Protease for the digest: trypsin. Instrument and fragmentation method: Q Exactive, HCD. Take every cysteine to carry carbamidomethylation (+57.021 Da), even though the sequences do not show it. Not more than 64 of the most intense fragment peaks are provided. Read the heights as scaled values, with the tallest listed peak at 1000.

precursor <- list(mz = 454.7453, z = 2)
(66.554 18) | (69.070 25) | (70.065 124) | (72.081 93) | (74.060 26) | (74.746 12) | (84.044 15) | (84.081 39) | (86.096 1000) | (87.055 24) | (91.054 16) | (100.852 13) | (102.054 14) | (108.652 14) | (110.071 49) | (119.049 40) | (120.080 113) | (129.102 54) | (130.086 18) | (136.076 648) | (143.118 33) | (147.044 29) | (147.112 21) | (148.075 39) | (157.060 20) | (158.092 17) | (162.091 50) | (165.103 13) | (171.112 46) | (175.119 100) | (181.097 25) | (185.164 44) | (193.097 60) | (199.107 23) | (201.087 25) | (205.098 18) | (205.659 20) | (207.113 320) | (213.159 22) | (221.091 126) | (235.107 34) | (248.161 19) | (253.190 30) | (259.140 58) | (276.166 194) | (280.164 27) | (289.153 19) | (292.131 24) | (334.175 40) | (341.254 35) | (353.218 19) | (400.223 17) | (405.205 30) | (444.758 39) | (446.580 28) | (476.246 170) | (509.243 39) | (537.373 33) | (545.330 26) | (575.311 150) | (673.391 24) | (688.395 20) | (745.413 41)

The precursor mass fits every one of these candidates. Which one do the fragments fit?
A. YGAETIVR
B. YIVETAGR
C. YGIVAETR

Option: C; peptide: YGIVAETR. Count the b and y ions that match: 5 for A, 2 for B and 9 for C.

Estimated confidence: firm
Marked peaks:
72.081: imm(V)
74.060: imm(T)
84.044: imm(E-H2O)
86.096: imm(L/I)
102.054: imm(E)
136.076: imm(Y)
143.118: internal GI-CO
158.092: y1-NH3
171.112: internal GI
175.119: y1
185.164: internal IV-CO
193.097: a2
201.087: internal AE
213.159: internal IV
221.091: b2
259.140: y2-NH3
276.166: y2
334.175: b3
405.205: y3
476.246: y4
575.311: y5
688.395: y6
745.413: y7